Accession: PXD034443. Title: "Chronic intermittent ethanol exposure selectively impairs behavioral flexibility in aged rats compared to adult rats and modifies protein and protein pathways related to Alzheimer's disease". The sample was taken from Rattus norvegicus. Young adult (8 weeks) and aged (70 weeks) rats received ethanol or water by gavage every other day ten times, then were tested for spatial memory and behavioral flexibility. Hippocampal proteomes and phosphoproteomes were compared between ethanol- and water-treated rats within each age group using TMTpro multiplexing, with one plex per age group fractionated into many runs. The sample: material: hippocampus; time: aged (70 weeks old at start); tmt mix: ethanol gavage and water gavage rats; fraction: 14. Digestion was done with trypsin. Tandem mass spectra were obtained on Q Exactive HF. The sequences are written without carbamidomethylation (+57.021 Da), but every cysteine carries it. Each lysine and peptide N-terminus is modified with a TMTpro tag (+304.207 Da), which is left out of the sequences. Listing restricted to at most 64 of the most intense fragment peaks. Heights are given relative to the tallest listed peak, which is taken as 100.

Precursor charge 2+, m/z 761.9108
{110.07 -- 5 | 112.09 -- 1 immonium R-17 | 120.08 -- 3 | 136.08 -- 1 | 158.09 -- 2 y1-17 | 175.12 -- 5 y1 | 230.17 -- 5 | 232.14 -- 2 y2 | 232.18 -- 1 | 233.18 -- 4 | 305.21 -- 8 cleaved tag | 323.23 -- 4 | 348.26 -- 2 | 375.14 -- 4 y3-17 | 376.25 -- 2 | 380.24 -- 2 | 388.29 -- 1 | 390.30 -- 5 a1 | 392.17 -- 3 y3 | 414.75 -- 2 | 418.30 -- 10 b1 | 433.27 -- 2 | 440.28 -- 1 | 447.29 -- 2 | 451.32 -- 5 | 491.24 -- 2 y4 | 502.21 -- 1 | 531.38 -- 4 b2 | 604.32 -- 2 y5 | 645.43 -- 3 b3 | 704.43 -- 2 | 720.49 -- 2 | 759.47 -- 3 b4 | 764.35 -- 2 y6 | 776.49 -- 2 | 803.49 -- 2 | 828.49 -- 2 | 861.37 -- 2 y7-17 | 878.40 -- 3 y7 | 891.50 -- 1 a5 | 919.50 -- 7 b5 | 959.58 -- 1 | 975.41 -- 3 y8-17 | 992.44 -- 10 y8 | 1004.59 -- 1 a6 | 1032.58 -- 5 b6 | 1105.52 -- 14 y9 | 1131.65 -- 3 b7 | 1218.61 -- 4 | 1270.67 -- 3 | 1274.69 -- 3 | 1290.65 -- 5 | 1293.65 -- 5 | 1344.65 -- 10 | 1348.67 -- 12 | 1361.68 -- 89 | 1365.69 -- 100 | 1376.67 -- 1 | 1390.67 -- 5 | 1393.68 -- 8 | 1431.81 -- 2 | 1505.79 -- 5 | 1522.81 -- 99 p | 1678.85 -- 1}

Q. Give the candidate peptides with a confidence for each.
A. {"LINNCLVCGR": 0.99}

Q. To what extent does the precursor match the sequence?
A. The computed m/z is 761.9113; the error is therefore -0.7 ppm.

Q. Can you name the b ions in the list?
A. b1, b2, b3, b4, b5, b6 and b7.

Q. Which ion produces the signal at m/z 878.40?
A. Peak m/z 878.40 -> y7: the last 7 residues (NCLVCGR), charge 1+.